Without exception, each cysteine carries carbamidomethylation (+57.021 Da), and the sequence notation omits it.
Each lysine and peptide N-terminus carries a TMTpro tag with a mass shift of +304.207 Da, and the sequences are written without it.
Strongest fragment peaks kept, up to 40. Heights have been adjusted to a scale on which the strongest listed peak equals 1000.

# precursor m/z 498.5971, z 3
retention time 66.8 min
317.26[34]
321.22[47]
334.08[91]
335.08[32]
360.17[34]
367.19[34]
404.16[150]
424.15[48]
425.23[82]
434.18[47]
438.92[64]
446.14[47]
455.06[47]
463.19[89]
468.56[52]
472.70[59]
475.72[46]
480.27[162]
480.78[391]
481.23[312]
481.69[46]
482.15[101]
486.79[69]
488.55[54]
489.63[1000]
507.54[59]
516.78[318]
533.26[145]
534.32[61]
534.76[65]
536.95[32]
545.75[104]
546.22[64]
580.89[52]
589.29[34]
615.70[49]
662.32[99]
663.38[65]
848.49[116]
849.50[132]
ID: EIADDLESAAR
ID confidence: 90%
Alternative assignments: nothing close
Precursor mass error: +0.1 ppm | Explained intensity: 24% | From protein: 5-oxoprolinase (KY5_1131c, A0A291Q354) | Location: 520-530 | Taxon: Streptomyces formicae
Peak assignments: y3 +AAR = 317.26 | y4 +S = 404.16 | y5 +E = 533.26 | y8++ +DDL = 438.92 | b1 +E = 434.18 | b5 = 848.49 | b6++ +L = 481.23 | b7++ +E = 545.75 | b8++ +S = 589.29 | y5 isotope = 534.32

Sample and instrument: Species: Streptomyces formicae. Sample conditions: material: whole-cell biomass; medium: SFM agar; time: 5 days growth. Peptides were produced with trypsin as the protease. The fragmentation method was CID, and the measurements were made on Orbitrap Eclipse. Fragment masses are of low resolution, good to about 0.5 m/z.